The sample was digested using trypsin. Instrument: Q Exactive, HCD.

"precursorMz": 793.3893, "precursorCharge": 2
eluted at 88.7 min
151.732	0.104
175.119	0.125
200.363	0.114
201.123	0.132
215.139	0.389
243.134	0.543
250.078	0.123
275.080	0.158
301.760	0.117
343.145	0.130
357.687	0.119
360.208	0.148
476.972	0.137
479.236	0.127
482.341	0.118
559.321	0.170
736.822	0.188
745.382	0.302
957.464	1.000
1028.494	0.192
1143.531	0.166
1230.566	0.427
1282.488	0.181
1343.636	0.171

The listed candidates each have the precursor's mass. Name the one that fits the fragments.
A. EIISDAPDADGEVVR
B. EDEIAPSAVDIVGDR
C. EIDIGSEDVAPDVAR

Chosen: A (EIISDAPDADGEVVR).

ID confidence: near certain, 99%
Peak assignments: {"175.119": "y1", "201.123": "internal-IS", "215.139": "a2", "243.134": "b2", "479.236": "y9^2", "559.321": "y5", "745.382": "y7", "957.464": "y9", "1028.494": "y10", "1143.531": "y11", "1230.566": "y12", "1343.636": "y13"}